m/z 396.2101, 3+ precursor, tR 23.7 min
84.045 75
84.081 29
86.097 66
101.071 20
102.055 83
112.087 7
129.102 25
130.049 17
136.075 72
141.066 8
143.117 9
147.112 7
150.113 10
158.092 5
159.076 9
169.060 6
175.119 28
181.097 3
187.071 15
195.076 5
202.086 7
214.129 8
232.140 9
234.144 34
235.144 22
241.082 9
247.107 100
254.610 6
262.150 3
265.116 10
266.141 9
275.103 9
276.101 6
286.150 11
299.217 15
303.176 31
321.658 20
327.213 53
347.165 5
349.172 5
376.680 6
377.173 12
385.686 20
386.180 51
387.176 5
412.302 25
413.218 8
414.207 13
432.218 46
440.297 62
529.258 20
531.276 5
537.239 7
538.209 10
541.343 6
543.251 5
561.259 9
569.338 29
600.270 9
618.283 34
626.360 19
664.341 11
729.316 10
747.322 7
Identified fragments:
175.119	y1+
303.176	y2+
432.218	y3+
561.259	y4+
618.283	y5+
747.322	y6+
214.129	b1+
327.213	b2+
440.297	b3+
569.338	b4+
626.360	b5+
158.092	y1-NH3+
286.150	y2-NH3+
414.207	y3-H2O+
543.251	y4-H2O+
600.270	y5-H2O+
729.316	y6-H2O+
299.217	a2+
412.302	a3+
541.343	a4+
84.045	imm E-H2O
86.097	imm L/I
101.071	imm Q
102.055	imm E
112.087	imm R-NH3
Match: (cam)-RLLEGEEQR (prob. 85%)
Modifications: carbamidomethylation on the N-terminus
Formula: C48H83N17O18
Monoisotopic mass: 1185.6102 Da
Precursor error: -1.5 ppm
Bonds covered: 8 of 8
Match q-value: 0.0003
Precursor neutral mass: 1185.608 Da

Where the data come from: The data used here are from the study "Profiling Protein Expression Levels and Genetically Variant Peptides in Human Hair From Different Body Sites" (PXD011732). The sample material stems from Homo sapiens. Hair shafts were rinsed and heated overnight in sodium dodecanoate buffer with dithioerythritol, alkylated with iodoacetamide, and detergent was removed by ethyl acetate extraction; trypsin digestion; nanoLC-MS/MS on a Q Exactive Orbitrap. Proteolytic enzyme: trypsin. Recorded with HCD fragmentation (instrument: Q Exactive).